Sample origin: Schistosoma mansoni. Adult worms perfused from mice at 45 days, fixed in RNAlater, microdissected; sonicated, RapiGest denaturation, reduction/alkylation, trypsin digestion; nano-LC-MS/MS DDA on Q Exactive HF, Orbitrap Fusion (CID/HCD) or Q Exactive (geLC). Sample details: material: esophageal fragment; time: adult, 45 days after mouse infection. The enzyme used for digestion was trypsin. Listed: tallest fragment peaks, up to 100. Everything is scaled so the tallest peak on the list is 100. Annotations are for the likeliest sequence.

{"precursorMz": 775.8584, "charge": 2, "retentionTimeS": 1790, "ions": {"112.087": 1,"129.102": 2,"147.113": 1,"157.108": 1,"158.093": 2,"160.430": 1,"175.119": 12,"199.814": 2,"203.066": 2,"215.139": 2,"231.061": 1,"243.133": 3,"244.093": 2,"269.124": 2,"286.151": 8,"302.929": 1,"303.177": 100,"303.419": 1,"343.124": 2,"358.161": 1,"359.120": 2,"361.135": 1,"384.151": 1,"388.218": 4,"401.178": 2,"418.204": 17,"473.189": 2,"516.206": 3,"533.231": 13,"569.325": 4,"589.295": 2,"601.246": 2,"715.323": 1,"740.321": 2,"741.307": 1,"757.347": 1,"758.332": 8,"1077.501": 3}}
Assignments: [(147.11, "y1 +K"), (388.22, "y4 +PSG"), (589.30, "y6 +SN"), (1077.50, "y10"), (203.07, "b2 +DS"), (361.14, "b4 +GT"), (129.10, "y1-H2O"), (343.12, "b4-H2O")]
Peptide call: DSGTITC(+57.02)QVSNPSGK
Estimated confidence: 0.90
Runners-up: none in contention
Chemical formula: C61H103N19O26S; Matched intensity: 8%; Cleavages seen: 6 of 14; Measured neutral mass: 1549.702 Da